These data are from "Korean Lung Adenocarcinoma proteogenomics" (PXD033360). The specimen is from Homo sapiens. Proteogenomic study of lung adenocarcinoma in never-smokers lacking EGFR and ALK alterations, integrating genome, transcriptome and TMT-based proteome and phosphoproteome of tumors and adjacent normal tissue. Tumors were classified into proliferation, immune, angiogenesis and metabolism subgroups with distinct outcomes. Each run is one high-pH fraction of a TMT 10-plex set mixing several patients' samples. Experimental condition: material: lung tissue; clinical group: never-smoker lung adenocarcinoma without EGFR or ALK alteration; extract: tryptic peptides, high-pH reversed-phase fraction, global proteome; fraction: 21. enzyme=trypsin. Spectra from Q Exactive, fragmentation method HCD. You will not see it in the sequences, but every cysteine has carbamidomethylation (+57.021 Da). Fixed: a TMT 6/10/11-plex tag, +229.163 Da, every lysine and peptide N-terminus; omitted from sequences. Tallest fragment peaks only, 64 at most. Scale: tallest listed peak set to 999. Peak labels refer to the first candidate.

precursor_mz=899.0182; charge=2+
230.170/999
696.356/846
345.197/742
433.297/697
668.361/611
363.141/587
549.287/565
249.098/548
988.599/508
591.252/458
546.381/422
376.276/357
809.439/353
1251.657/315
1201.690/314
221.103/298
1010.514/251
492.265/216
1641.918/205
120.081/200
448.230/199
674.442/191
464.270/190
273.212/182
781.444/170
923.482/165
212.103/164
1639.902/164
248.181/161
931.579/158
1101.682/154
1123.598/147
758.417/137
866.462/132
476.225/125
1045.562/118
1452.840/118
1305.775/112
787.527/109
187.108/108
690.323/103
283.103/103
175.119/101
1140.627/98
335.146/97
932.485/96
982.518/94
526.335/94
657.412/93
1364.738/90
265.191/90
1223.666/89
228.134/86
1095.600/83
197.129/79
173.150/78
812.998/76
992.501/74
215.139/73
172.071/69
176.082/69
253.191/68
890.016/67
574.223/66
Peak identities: 120.081 immonium F; 228.134 internal IGG; 230.170 cleaved tag; 345.197 b1; 376.276 y1; 433.297 y2; 464.270 a2; 492.265 b2; 546.381 y3; 549.287 b3; 657.412 y4-17; 668.361 a4; 674.442 y4; 696.356 b4; 781.444 a5; 787.527 y5; 809.439 b5; 866.462 b6; 890.016 prec-18^2; 923.482 b7; 931.579 y7; 982.518 a8; 988.599 y8; 992.501 b8-18; 1010.514 b8; 1095.600 a9; 1101.682 y9; 1123.598 b9; 1223.666 a10; 1251.657 b10; 1305.775 y11; 1364.738 b11; 1452.840 y12
Best candidate: N[Deamidated]FGFIGGSLQIGK, probability 0.99
Molecular formula: C78[13C]8H135N17[15N]2O22 | Calculated monoisotopic mass: 1796.0238 Da | Precursor error: -1.1 ppm | Intensity explained: 65% | Protein's organism: Homo sapiens | Stretches of unproven order: none